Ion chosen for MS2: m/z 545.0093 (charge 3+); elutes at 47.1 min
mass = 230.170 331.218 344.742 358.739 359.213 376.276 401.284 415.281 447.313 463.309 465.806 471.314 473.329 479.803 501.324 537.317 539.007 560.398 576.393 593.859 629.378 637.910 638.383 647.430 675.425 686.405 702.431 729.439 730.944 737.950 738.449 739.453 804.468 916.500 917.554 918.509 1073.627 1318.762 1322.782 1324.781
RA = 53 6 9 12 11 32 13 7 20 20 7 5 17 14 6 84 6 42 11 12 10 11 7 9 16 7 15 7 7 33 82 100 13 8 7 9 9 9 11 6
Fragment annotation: 230.170 -> tag ion | 331.218 -> a1 | 358.739 -> b2^2+ | 359.213 -> b1 | 376.276 -> y1 | 415.281 -> b3^2+ | 447.313 -> y2 | 479.803 -> b4^2+ | 537.317 -> b5^2+ | 539.007 -> precursor-18^3+ | 560.398 -> y3 | 593.859 -> b6^2+ | 629.378 -> b7^2+ | 637.910 -> y7^2+ | 675.425 -> y4 | 804.468 -> y5 | 917.554 -> y6 | 1073.627 -> b5
Putative peptide: (tmt)-EK(tmt)IEDLAK(tmt) (confident, 99%)
Mods: a TMT 6/10/11-plex tag on the N-terminus, a TMT 6/10/11-plex tag on K2 and a TMT 6/10/11-plex tag on K8 | Precursor mass error: -0.4 ppm | Intensity explained: 48% | Protein's organism: Drosophila melanogaster | Neutral mass: 1632.006 Da

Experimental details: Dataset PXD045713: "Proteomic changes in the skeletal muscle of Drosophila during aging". Taxonomy: Drosophila melanogaster. Experimental condition: run type: fraction series; strain: w1118; material: thorax (skeletal muscle), male; mixed conditions: age 1 week and 8 weeks; fraction: 14. Digestion protease: trypsin. The instrument was Orbitrap Fusion, and the fragmentation method was HCD.